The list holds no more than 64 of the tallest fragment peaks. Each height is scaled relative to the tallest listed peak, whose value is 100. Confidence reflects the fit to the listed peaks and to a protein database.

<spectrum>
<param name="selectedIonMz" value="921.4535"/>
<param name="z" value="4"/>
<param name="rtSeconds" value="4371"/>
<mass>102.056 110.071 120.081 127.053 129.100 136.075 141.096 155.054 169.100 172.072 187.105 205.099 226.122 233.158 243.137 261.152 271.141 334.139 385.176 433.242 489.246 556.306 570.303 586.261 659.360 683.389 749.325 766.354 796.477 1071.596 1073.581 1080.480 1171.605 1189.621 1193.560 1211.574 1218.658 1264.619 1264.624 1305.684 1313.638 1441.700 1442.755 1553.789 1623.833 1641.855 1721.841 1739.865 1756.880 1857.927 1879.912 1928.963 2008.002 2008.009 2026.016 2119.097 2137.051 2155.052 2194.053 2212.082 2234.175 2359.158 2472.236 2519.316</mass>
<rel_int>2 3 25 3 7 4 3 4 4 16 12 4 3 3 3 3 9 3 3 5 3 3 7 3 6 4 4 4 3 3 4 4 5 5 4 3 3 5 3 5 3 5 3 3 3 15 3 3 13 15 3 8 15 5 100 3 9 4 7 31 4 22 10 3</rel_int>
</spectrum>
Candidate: GNVFANYSTGSILFGEPATN(deam)AQHSFFQLIHQGTK
Posterior probability: 45%
Next best: GNVFANYSTGSILFGEPATN(deam)AQHSFFQLLHQGTK (45%)
The I/L forms fit the peaks equally well.
Peak annotations for the leading candidate: 102.056 [E immonium]; 110.071 [H immonium]; 120.081 [F immonium]; 136.075 [Y immonium]; 172.072 [b2]; 205.099 [FG internal]; 271.141 [b3]; 334.139 [FGE internal]; 385.176 [PATN(deam) internal]; 433.242 [y4]; 489.246 [b5]; 570.303 [y5]; 586.261 [b6-NH3]; 683.389 [y6]; 749.325 [b7-NH3]; 766.354 [b7]; 796.477 [y7]; 1071.596 [y9]; 1080.480 [b11-H2O]; 1193.560 [b12-H2O]; 1211.574 [b12]; 1218.658 [y10]; 1442.755 [y12]; 1553.789 [y13-NH3]; 1623.833 [y14-H2O]; 1641.855 [y14]; 1739.865 [y15-NH3]; 1756.880 [y15]; 1857.927 [y16]; 1928.963 [y17]; 2008.002 [y18-H2O]; 2026.016 [y18]; 2137.051 [y19-H2O]; 2155.052 [y19]; 2194.053 [y20-H2O]; 2212.082 [y20]; 2359.158 [y21]; 2472.236 [y22]

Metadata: The peptides result from digestion with trypsin.